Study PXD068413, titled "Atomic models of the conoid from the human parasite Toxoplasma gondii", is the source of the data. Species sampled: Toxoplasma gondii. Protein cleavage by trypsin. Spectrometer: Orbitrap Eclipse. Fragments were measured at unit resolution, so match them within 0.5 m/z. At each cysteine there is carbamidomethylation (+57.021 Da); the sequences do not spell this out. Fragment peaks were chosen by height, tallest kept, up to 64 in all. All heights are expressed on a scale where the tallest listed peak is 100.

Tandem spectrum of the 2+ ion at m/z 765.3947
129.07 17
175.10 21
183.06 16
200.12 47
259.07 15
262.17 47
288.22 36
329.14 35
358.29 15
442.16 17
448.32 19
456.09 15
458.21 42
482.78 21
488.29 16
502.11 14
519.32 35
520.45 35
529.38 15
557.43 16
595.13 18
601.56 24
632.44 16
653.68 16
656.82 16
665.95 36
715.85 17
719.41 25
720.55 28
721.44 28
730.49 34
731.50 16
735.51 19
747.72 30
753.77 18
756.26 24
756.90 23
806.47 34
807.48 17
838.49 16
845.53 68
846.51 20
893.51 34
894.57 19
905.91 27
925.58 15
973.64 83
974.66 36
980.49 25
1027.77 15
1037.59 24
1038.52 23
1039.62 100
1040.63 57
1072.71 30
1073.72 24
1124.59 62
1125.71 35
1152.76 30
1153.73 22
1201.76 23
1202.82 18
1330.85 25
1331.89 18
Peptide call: AQEEVKDLEAELR (0.99)
Modifications: none | Molecular formula: C64H108N18O25 | Calculated mass: 1528.7733 Da | Precursor error: +1.0 ppm | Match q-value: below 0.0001 | Source protein: Trichohyalin, putative (TGME49_242790, S8GPD1)
Fragment matches: {"175.10": "y1", "288.22": "y2", "488.29": "y4", "730.49": "y6", "845.53": "y7", "973.64": "y8", "1072.71": "y9", "1201.76": "y10", "601.56": "y10++", "1330.85": "y11", "665.95": "y11++", "200.12": "b2", "329.14": "b3", "458.21": "b4", "183.06": "b2-NH3", "529.38": "a5", "557.43": "b5 or b10++", "756.26": "parent-H2O++", "731.50": "y6 isotope", "846.51": "y7 isotope", "974.66": "y8 isotope", "1073.72": "y9 isotope", "1202.82": "y10 isotope", "1331.89": "y11 isotope"}